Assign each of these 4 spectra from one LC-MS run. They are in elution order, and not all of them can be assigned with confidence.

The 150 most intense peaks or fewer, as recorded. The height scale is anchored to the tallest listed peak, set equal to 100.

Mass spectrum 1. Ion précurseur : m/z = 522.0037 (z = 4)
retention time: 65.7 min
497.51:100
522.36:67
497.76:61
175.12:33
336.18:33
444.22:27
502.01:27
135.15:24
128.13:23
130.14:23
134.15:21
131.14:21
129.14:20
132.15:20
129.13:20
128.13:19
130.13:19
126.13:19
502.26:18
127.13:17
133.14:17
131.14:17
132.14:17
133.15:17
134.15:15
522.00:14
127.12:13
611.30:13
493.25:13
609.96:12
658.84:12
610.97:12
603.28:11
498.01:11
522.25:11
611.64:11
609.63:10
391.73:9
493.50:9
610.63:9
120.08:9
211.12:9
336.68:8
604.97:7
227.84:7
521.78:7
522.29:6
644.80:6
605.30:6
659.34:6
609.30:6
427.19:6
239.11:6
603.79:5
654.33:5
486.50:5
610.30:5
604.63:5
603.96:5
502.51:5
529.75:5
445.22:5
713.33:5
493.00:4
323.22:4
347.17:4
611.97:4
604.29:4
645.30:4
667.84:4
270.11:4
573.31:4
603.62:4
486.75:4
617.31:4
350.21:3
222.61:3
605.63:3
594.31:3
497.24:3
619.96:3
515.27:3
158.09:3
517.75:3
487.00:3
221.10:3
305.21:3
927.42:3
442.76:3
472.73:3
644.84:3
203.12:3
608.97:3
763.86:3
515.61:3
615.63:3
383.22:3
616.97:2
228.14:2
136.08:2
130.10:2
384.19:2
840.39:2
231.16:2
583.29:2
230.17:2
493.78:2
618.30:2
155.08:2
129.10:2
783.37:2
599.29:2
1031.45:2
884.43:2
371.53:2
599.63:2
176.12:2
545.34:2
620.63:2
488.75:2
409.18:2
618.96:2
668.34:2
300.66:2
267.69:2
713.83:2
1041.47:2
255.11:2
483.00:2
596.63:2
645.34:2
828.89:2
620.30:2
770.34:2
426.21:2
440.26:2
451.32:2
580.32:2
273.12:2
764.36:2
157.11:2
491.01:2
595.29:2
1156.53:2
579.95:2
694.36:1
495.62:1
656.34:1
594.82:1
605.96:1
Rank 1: [TMTpro]-RTHT[Phospho]FNSGEARPGDR [98%]
Mods: a TMTpro tag on the N-terminus and phosphorylation on T4; Theoretical neutral mass: 2083.9874 Da; Mass error: -0.8 ppm; Cleavages seen: 11 of 14; Neutral mass: 2083.986 Da
Marked peaks: F immonium (120.08), reporter ion (126.13), reporter ion (127.12), reporter ion (127.13), reporter ion (128.13), reporter ion (128.13), reporter ion (129.13), reporter ion (129.14), reporter ion (130.13), reporter ion (130.14), reporter ion (131.14), reporter ion (131.14), reporter ion (132.14), reporter ion (132.15), reporter ion (133.14), reporter ion (133.15), reporter ion (134.15), reporter ion (134.15), reporter ion (135.15), int(PG) (155.08), y1-H2O (157.11), y1-NH3 (158.09), y1 (175.12), y1+i (176.12), int(TH-CO) (211.12), int(TH-H2O) (221.10), y4²⁺ (222.61), int(AR) (228.14), b1²⁺ (231.16), int(TH) (239.11), int(PGD) (270.11), y2-NH3 (273.12), y5²⁺ (300.66), cleaved tag (305.21), y6²⁺ (336.18), y6²⁺+i (336.68), y3 (347.17), b3²⁺ (350.21), b4-H3PO4²⁺ (391.73), y4-H2O (426.21), y4-NH3 (427.19), y4 (444.22), y4+i (445.22), y9²⁺ (472.73), precursor-H3PO4⁴⁺ (497.51), precursor-H3PO4⁴⁺+i (497.76), precursor-H3PO4⁴⁺+2i (498.01), precursor-NH3⁴⁺ (517.75), precursor⁴⁺ (522.00), precursor⁴⁺+i (522.25), y10²⁺ (529.75), b2-NH3 (545.34), y5-NH3 (583.29), b8-H3PO4²⁺ (594.31), b8-H3PO4²⁺+i (594.82), b13³⁺ (599.29), b13³⁺+i (599.63), y11²⁺ (603.28), y11²⁺+i (603.79), y11²⁺+2i (604.29), y12-H3PO4²⁺ (644.80), y12-H3PO4²⁺+i (645.30), y6-NH3 (654.33), b9-H3PO4²⁺ (658.84), b9-H3PO4²⁺+i (659.34), b10-H3PO4²⁺ (694.36), y13-H3PO4²⁺ (713.33), y13-H3PO4²⁺+i (713.83), y14-H3PO4²⁺ (763.86), y14-H3PO4²⁺+i (764.36), y7-NH3 (783.37), y8-NH3 (840.39), y9-NH3 (927.42), y10-NH3 (1041.47)

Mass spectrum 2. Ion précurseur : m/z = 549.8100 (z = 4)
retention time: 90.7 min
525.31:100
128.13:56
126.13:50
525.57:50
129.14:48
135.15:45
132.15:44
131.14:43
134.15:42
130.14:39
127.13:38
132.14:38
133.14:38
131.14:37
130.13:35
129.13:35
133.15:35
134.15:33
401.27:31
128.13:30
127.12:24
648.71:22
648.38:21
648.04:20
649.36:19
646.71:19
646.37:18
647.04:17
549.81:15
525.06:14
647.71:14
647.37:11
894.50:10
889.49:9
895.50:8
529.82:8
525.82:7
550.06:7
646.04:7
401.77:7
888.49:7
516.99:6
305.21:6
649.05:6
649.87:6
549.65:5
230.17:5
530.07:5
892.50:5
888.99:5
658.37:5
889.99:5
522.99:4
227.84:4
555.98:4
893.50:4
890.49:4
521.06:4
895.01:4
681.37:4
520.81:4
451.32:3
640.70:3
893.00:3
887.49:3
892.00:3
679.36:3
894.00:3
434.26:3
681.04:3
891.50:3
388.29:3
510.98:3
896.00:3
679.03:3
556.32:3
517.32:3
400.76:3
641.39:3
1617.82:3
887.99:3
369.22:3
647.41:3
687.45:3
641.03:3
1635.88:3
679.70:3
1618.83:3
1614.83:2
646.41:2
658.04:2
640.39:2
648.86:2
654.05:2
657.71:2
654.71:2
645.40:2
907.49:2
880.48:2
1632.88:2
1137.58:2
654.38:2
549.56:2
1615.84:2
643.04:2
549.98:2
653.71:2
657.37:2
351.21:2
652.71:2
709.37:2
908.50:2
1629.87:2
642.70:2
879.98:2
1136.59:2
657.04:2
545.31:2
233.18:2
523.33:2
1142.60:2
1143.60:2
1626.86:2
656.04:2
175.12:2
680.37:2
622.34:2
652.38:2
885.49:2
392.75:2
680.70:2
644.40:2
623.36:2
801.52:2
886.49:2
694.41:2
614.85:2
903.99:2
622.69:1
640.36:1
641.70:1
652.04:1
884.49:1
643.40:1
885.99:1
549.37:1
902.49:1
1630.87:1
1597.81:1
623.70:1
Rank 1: [TMTpro]-ESTSSK[TMTpro]S[Phospho]PPRK[TMTpro] [95%]
Mods: a TMTpro tag on the N-terminus, a TMTpro tag on K6, phosphorylation on S7 and a TMTpro tag on K11; Theoretical neutral mass: 2195.2133 Da; Mass error: -1.1 ppm; Cleavages seen: 6 of 10; Neutral mass: 2195.211 Da
Marked peaks: reporter ion (126.13), reporter ion (127.12), reporter ion (127.13), reporter ion (128.13), reporter ion (128.13), reporter ion (129.13), reporter ion (129.14), reporter ion (130.13), reporter ion (130.14), reporter ion (131.14), reporter ion (131.14), reporter ion (132.14), reporter ion (132.15), reporter ion (133.14), reporter ion (133.15), reporter ion (134.15), reporter ion (134.15), reporter ion (135.15), cleaved tag (305.21), int(PPR) (351.21), y4-NH3²⁺ (392.75), y4²⁺ (401.27), y4²⁺+i (401.77), b1 (434.26), y1 (451.32), precursor-H3PO4⁴⁺ (525.31), precursor-H3PO4⁴⁺+i (525.57), precursor-H3PO4⁴⁺+2i (525.82), precursor-H2O⁴⁺ (545.31), precursor⁴⁺ (549.81), precursor⁴⁺+i (550.06), b6²⁺ (614.85), b3 (622.34), b7-H3PO4²⁺ (649.36), b7-H3PO4²⁺+i (649.87), a4 (681.37), y3-NH3 (687.45), b4 (709.37), y4 (801.52)

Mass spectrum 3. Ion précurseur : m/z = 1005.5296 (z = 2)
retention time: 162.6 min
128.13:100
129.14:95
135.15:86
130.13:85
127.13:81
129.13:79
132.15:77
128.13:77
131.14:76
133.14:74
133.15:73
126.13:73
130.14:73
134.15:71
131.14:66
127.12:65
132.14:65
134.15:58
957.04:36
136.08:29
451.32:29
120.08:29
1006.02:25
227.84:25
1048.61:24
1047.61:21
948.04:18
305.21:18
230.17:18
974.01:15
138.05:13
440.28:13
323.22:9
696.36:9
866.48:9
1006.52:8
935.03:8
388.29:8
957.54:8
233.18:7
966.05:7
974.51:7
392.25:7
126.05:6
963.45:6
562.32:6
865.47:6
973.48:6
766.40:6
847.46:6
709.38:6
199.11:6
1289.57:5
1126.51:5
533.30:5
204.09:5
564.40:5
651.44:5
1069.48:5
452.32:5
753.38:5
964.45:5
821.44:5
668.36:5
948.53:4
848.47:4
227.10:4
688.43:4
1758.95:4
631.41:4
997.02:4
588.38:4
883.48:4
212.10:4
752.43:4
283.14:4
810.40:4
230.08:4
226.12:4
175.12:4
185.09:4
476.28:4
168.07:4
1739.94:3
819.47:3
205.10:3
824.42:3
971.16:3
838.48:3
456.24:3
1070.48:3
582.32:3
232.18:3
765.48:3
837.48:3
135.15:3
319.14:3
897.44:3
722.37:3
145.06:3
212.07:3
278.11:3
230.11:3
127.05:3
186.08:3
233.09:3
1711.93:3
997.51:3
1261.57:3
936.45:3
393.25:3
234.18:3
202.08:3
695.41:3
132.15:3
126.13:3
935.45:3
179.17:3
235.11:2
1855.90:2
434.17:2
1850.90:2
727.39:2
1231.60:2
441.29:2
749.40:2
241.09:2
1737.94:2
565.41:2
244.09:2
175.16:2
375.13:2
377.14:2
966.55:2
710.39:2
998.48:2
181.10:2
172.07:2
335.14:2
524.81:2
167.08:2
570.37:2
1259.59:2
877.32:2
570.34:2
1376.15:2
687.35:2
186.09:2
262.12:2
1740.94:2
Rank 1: [TMTpro]-STS[Phospho]FGVPNANSIK[TMTpro] [75%] / [TMTpro]-ST[Phospho]SFGVPNANSIK[TMTpro] [25%]
Positional isomers that this scan does not fully resolve.
Neutral mass: 2009.045 Da
Marked peaks, taking the likeliest candidate: F immonium (120.08), reporter ion (126.13), reporter ion (126.13), reporter ion (127.12), reporter ion (127.13), reporter ion (128.13), reporter ion (128.13), reporter ion (129.13), reporter ion (129.14), reporter ion (130.13), reporter ion (130.14), reporter ion (131.14), reporter ion (131.14), reporter ion (132.14), reporter ion (132.15), reporter ion (132.15), reporter ion (133.14), reporter ion (133.15), reporter ion (134.15), reporter ion (134.15), reporter ion (135.15), reporter ion (135.15), int(PNA) (283.14), cleaved tag (305.21), b1 (392.25), b1+i (393.25), y1 (451.32), y1+i (452.32), b3-H3PO4 (562.32), y2 (564.40), y2+i (565.41), y3 (651.44), b4-H3PO4 (709.38), b4-H3PO4+i (710.39), y4 (765.48), b5-H3PO4 (766.40), b6-H3PO4 (865.47), a6 (935.45), a6+i (936.45), b6 (963.45), b6+i (964.45), precursor-NH3²⁺ (997.02), y7 (1047.61), y7+i (1048.61)

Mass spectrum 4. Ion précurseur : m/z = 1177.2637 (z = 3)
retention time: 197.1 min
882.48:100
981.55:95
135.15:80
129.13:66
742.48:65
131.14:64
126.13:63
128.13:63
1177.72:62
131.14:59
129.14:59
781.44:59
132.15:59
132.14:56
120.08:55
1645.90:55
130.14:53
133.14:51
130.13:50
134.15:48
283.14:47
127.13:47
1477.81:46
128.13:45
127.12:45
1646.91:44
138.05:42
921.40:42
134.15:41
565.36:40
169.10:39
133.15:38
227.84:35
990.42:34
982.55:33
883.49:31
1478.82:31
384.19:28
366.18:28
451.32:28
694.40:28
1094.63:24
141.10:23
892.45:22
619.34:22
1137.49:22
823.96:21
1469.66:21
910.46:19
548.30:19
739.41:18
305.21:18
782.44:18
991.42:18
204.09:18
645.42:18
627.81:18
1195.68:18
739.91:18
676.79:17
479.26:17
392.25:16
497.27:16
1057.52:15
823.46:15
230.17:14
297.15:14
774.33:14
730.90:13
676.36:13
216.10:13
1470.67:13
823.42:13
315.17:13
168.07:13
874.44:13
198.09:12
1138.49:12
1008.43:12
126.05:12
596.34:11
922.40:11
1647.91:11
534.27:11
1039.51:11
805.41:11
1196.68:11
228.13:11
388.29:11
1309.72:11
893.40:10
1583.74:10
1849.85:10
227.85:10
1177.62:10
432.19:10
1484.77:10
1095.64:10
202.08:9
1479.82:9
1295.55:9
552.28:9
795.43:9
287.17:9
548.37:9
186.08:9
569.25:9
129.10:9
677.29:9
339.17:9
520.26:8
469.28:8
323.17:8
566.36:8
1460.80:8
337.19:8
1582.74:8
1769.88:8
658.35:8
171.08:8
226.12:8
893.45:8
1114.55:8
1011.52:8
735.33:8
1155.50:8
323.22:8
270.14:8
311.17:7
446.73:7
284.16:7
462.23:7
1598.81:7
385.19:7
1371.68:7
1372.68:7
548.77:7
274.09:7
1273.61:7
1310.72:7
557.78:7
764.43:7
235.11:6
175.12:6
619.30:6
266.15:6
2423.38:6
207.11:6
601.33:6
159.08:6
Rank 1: [TMTpro]-SSS[Phospho]AGFSFGTGVINSTPAPANTIVTSENK[TMTpro] [55%] / [TMTpro]-SS[Phospho]SAGFSFGTGVINSTPAPANTIVTSENK[TMTpro] [40%]
Positional isomers that this scan does not fully resolve.
Neutral mass: 3528.769 Da
Marked peaks, taking the likeliest candidate: F immonium (120.08), reporter ion (126.13), reporter ion (127.12), reporter ion (127.13), reporter ion (128.13), reporter ion (128.13), reporter ion (129.13), reporter ion (129.14), reporter ion (130.13), reporter ion (130.14), reporter ion (131.14), reporter ion (131.14), reporter ion (132.14), reporter ion (132.15), reporter ion (133.14), reporter ion (133.15), reporter ion (134.15), reporter ion (134.15), reporter ion (135.15), int(PA-CO) (141.10), int(GT) (159.08), int(PA) (169.10), int(NT-H2O) (198.09), int(NS) (202.08), int(FS-CO) (207.11), int(NT) (216.10), int(IN) (228.13), int(FS) (235.11), int(PAP) (266.15), int(TPA) (270.14), int(PAN) (283.14), int(INS-H2O) (297.15), cleaved tag (305.21), int(INS) (315.17), int(PAPA) (337.19), int(PANT) (384.19), int(PANT)+i (385.19), b1 (392.25), y1 (451.32), int(PANTI) (497.27), b3-H3PO4 (548.30), int(PAPANT) (552.28), y2 (565.36), y2+i (566.36), int(PANTIV) (596.34), b4-H3PO4 (619.34), b5-H3PO4 (676.36), y3 (694.40), y11-NH3²⁺ (730.90), y11²⁺ (739.41), y11²⁺+i (739.91), b5 (774.33), y4 (781.44), y4+i (782.44), b6-H3PO4 (823.42), y13²⁺ (823.46), y13²⁺+i (823.96), y5 (882.48), y5+i (883.49), a6 (893.40), b7-H3PO4 (910.46), b6 (921.40), b6+i (922.40), y6 (981.55), y6+i (982.55), b7-H2O (990.42), b7-H2O+i (991.42), b7 (1008.43), b8-H3PO4 (1057.52), y7 (1094.63), y7+i (1095.64), b9-H3PO4 (1114.55), b8-H2O (1137.49), b8-H2O+i (1138.49), b8 (1155.50), y8 (1195.68), y8+i (1196.68), b10-H2O (1295.55), y9 (1309.72), y9+i (1310.72), b12-H3PO4 (1371.68), b12-H3PO4+i (1372.68), y11-NH3 (1460.80), b12 (1469.66), b12+i (1470.67), y11 (1477.81), y11+i (1478.82), y11+2i (1479.82), b13-H3PO4 (1484.77), b13 (1582.74), b13+i (1583.74), b14-H3PO4 (1598.81), y13 (1645.90), y13+i (1646.91), y13+2i (1647.91)

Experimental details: Derived from Homo sapiens. Recorded for this sample: method: TMTpro 18-plex, Orbitrap HCD MS2. Enzyme: trypsin. These are HCD spectra.